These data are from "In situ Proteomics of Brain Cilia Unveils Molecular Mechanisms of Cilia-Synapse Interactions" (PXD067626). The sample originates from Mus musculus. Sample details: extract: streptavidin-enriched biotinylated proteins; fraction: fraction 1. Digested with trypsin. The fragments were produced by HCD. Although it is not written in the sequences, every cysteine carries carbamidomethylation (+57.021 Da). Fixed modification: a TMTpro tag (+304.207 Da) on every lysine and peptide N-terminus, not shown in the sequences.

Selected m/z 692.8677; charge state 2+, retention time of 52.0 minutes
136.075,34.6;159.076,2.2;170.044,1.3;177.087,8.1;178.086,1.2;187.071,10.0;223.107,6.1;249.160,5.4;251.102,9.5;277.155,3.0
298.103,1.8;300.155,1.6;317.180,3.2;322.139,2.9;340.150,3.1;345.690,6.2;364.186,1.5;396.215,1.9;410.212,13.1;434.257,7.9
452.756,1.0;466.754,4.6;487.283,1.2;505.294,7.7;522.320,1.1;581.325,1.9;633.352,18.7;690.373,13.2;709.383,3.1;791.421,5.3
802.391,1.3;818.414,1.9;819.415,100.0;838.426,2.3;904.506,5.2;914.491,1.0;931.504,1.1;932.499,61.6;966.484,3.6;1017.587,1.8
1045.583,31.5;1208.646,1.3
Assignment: EAQGEILYSA
Confidence: 0.99
Modifications: only the fixed ones; Elemental formula: C55[13C]7H98N12[15N]2O21; Calculated monoisotopic mass: 1383.7207 Da; Intensity explained: 88%; Bonds covered: 8 of 9; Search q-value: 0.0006; From protein: Succinate-semialdehyde dehydrogenase, mitochondrial (Aldh5a1, Q8BWF0); Organism: Mus musculus; Peptide ends: one end was not made by the enzyme; Order not shown by the fragments: S9-A10
Annotation:
ion	m/z
immonium Y	136.075
y(2)-H2O+	159.076
y(2)+	177.087
internal GE	187.071
internal YS-CO	223.107
internal LY-CO	249.160
internal YS	251.102
internal LY	277.155
internal GEI	300.155
y(3)-H2O+	322.139
y(3)+	340.150
internal LYS	364.186
b(1)+	434.257
b(2)-H2O+	487.283
b(2)+	505.294
b(3)+	633.352
b(4)+	690.373
a(5)+	791.421
b(5)-NH3+	802.391
b(5)+	819.415
a(6)+	904.506
b(6)-H2O+	914.491
b(6)+	932.499
a(7)+	1017.587
b(7)+	1045.583
b(8)+	1208.646